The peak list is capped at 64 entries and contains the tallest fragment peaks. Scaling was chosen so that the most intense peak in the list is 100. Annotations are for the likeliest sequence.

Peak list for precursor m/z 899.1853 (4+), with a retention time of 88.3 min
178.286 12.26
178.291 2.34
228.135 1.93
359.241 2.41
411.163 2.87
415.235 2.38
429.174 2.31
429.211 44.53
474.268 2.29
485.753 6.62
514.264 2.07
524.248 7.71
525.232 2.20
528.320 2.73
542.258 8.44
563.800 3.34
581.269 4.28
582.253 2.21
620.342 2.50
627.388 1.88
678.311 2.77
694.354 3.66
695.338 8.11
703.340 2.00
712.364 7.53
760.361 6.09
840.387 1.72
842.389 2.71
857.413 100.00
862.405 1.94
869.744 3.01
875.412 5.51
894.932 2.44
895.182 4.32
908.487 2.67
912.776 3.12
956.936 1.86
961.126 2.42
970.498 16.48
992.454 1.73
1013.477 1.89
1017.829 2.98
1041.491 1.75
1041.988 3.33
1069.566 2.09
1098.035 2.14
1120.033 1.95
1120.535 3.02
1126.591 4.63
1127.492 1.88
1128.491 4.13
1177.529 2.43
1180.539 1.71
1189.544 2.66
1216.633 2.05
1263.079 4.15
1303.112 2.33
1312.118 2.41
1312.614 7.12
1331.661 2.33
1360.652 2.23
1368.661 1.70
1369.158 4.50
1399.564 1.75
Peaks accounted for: 228.135 int. NL, 359.241 y3, 411.163 b4-H2O, 415.235 int. PVFA, 429.174 b4, 429.211 y8^2, 474.268 y4, 485.753 y9^2, 514.264 a5, 524.248 b5-H2O, 525.232 b5-NH3, 528.320 int. PVFAI, 542.258 b5, 581.269 b6-H2O, 582.253 b6-NH3, 627.388 int. PVFAIV, 678.311 y12^2, 694.354 b7-H2O, 695.338 b7-NH3, 703.340 y6, 712.364 b7, 760.361 y7, 840.387 y8-NH3, 857.413 y8, 862.405 y16^2, 894.932 prec-NH3^4, 895.182 prec-NH3^4 iso1, 908.487 b9, 970.498 y9, 1069.566 y10, 1126.591 b11, 1128.491 y21^2, 1216.633 y11
Peptide: EANNLGIPVFAIVDTNSDPDGVDFVIPGNDDAIR and an aluminium ion in place of three protons (+23.958 Da), position not fixed by the fragments - possible
Measured neutral mass: 3592.712 Da

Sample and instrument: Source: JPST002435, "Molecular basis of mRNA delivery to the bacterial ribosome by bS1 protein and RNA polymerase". Sample: Escherichia coli. Experimental condition: fraction: peptide SEC fraction 6. Cleaved with trypsin. The fragmentation method was HCD, and the measurements were made on Orbitrap Fusion Lumos.